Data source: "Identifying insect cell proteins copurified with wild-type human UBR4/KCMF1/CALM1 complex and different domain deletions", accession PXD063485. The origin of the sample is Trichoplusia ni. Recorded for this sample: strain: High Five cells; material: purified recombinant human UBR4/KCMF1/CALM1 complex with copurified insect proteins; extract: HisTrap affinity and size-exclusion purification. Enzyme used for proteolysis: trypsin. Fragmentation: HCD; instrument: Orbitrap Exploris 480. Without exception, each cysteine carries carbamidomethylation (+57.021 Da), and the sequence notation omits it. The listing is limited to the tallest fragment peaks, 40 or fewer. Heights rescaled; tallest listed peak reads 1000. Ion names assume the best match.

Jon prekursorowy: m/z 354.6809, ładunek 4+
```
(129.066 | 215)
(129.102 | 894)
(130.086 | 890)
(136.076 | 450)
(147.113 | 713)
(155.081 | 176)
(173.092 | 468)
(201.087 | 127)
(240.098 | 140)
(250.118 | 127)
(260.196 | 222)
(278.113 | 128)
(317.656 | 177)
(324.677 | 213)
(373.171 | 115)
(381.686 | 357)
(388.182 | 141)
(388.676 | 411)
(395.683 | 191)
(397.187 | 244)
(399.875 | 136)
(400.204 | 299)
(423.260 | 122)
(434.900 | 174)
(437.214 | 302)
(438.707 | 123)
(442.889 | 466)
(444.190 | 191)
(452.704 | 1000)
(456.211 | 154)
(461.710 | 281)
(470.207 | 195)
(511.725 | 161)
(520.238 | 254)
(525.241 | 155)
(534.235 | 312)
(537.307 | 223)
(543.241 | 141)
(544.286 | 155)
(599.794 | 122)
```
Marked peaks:
- y1-H2O, 129.102
- y1-NH3, 130.086
- y1, 147.113
- a2, 173.092
- imm Y, 136.076
- y4, 537.307
- y2, 260.196
- y8++, 544.286
- b2, 201.087
- y3, 423.260
Peptide candidates: {"AEQERQHNYLK": "99%"}
Mass error: -0.6 ppm
Share of listed intensity explained: 38%
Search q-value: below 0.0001
Protein match: Pre-mRNA-processing-splicing factor 8 (LOC113502029, A0A7E5WFK0)
Precursor neutral mass: 1414.694 Da
Order not fixed by the main ion series: A1-E2, E4-H7